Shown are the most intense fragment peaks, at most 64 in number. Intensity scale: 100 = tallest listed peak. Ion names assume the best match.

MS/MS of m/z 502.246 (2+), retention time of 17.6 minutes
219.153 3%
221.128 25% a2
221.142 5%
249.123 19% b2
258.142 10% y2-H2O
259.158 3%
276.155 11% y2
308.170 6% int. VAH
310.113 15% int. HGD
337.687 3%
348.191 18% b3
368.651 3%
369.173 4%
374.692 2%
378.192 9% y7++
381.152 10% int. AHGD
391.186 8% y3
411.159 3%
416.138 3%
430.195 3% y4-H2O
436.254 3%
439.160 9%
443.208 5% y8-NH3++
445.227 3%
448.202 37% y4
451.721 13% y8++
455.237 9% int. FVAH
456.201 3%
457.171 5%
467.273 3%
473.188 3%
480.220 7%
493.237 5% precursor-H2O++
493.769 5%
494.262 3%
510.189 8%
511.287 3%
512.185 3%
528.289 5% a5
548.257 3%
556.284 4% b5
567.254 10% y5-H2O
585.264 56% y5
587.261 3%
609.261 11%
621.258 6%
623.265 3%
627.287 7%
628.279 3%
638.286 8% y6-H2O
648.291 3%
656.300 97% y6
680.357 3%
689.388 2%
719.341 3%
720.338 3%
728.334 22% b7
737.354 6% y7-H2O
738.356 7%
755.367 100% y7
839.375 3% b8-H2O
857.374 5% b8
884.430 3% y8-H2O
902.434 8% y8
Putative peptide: TFVAHGDEK
P(correct): 99%
PTMs: none
Chemical formula: C44H66N12O15
Theoretical neutral mass: 1002.4771 Da
Explained intensity: 79%
Neutral mass: 1002.477 Da
Residues the ladder does not order: none

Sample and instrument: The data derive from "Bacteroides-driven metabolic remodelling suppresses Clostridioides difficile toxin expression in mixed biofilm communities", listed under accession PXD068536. Derived from Phocaeicola dorei CL02T00C15. The study asks how Bacteroides species change Clostridioides difficile toxin expression in mixed biofilms. Proteomics compares Phocaeicola (Bacteroides) dorei biofilms grown alone with biofilms co-cultured with C. difficile, three biological replicates each. Sample conditions: strain: CL02T00C15; medium: SAB+ broth. Protease for the digest: trypsin. Acquisition was done on timsTOF Pro.